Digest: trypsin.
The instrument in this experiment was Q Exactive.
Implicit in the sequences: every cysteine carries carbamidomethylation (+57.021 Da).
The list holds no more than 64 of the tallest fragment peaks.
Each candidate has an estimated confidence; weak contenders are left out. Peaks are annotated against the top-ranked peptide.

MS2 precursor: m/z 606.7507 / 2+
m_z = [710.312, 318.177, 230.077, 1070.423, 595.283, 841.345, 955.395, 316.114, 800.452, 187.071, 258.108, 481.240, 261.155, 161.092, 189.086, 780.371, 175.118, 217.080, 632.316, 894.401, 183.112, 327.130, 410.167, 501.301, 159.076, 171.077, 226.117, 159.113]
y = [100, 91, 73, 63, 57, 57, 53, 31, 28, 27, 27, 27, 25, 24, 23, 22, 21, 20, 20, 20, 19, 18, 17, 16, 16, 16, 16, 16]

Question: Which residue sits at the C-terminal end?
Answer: It is lysine (K).

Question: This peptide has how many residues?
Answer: Residues: 11.

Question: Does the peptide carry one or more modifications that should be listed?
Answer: The answer is no.

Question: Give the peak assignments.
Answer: 261.155 = y2 | 318.177 = y3 | 481.240 = y4 | 595.283 = y5 | 710.312 = y6 | 841.345 = y7 | 955.395 = y8 | 1070.423 = y9 | 258.108 = b3 | 159.076 = internal AD-CO | 187.071 = internal AD | 230.077 = internal DN

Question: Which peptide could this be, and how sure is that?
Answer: AADNMDNYGNK, 99%

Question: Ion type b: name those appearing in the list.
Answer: b3.

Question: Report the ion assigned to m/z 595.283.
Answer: m/z 595.283 represents y5, namely the last 5 residues (NYGNK), charge 1+.

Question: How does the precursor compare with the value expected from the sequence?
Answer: Theoretical m/z = 606.7511, thus error = -0.7 ppm.

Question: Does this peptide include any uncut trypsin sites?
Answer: Count: 0.